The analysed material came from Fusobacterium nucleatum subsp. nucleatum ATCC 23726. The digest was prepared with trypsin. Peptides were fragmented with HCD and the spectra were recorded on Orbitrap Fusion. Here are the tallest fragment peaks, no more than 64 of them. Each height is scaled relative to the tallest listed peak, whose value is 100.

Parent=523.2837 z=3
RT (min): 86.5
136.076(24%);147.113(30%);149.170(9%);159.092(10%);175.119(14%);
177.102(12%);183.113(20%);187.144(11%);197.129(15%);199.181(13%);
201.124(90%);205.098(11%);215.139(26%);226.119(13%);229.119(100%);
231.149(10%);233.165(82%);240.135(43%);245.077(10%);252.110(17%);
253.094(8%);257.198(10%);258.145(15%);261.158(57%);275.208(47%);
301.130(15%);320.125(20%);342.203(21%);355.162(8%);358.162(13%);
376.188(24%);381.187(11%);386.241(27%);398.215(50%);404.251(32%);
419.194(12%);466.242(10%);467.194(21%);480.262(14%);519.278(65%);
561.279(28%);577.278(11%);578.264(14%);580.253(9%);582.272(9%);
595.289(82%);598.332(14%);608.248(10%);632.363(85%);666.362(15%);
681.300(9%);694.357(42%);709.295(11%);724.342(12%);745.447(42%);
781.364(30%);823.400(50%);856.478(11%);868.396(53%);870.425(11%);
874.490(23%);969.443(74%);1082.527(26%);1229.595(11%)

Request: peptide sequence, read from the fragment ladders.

Neutral mass 1566.829 Da (precursor m/z 523.2837, 3+).

Stepping through the y ions from the C-terminus, beginning from water plus a proton (19.018):
y1 147.113: +128.095 = K
y2 275.208: +128.095 = K
y3 404.251: +129.043 = E
y4 519.278: +115.027 = D
y5 632.363: +113.085 = L/I
y6 745.447: +113.084 = L/I
y7 874.490: +129.043 = E
The last y ion falls 693.35 short of MH+, which corresponds to an unread stretch

b series, reading in from the N-terminus, initial value a proton (1.007):
b 480.262: +479.255 = an unread stretch
b 595.289: +115.027 = D
b 694.357: +99.068 = V
b 823.400: +129.043 = E

Reading, N- to C-terminus: [479.255 Da]DVELLDEKK (unresolved stretches are given as masses). Any L could be I.

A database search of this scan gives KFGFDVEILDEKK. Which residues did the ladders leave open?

KFGF weighs 479.253, for the gap of 479.255.
Calculated mass 1566.829 Da; observed 1566.829 Da.

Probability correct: 99%
Identified fragments:
- y1, 147.113
- y2, 275.208
- y3, 404.251
- y4, 519.278
- y5, 632.363
- y6, 745.447
- y7, 874.490
- b4, 480.262
- b5, 595.289
- b6, 694.357
- b7, 823.400
- y2-H2O, 257.198
- y3-H2O, 386.241
- y7-H2O, 856.478
- b5-H2O, 577.278
- b5-NH3, 578.264
- a6, 666.362
- internal GFD, 320.125
- internal LDE, 358.162
- internal GFDV, 419.194
- internal FGFD, 467.194
Looks chimeric with: IDIFLTSGYYHNK [z=3] - b2 229.119, y2 261.158, b3 342.203, y3 398.215, y4 561.279, y5 724.342, y6 781.364, y7 868.396, y8 969.443, y9 1082.527, y10 1229.595